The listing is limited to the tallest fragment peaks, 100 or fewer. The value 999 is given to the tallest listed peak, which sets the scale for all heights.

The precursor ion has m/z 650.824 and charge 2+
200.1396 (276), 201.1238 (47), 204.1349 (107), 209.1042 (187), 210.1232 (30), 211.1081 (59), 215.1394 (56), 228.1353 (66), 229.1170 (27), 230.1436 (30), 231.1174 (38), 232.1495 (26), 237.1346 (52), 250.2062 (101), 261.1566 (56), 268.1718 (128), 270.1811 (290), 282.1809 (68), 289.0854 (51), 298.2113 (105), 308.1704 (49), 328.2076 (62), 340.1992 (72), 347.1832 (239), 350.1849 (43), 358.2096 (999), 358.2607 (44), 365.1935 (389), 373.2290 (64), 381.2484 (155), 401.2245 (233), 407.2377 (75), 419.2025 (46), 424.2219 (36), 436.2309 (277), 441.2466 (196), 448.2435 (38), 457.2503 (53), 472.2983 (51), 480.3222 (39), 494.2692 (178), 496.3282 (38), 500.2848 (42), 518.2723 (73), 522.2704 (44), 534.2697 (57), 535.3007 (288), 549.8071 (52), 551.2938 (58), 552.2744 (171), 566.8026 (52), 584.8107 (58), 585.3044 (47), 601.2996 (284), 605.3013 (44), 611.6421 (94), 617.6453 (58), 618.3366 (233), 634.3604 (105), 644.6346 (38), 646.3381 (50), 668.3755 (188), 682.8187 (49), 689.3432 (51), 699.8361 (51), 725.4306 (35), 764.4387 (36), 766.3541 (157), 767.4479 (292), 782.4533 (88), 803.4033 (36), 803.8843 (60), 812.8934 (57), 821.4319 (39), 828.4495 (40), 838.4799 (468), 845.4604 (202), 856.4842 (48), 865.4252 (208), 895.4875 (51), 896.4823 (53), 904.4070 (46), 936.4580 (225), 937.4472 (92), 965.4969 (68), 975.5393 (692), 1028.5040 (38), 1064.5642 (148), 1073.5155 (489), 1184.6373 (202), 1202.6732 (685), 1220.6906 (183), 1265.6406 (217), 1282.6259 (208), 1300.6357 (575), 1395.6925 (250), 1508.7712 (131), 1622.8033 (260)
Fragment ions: y2 204.1349, y3 261.1566, y4 358.2096, y7 766.3541, y8 865.4252, y9 936.4580, y10 1073.5155, b2 228.1353, b3 365.1935, b4 436.2309, b5 535.3007, y4-H2O 340.1992, y5-H3PO4 441.2466, y7-H3PO4 668.3755, y8-H3PO4 767.4479, y9-H3PO4 838.4799, y10-H3PO4 975.5393, b2-H2O 210.1232, b2-NH3 211.1081, b3-H2O 347.1832, b4-NH3 419.2025, b5-NH3 518.2723, b8-H3PO4 845.4604, a2 200.1396, internal HA 209.1042, internal AVV 270.1811, internal HAV 308.1704
Best candidate: NLHAVVQT[+79.9663]PGGK (prob. 0.99)
Mods: phosphorylation on T8
Monoisotopic mass: 1299.6337 Da
Matched intensity: 48%
Bonds covered: 7 of 11
Protein: Centrosomal protein of 135 kDa (CEP135, Q66GS9)
Residues: 149-160
Protein's organism: Homo sapiens
Stretches of unproven order: N1-L2, V6-T8, G11-K12

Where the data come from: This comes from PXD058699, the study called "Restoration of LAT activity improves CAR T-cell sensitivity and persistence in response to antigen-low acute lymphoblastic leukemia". Source species: Homo sapiens. Digestion protease: trypsin. Spectrometer: Q Exactive HF-X. Peaks come from MaxQuant's processed lists, in which most multiply charged fragments are given as 1+.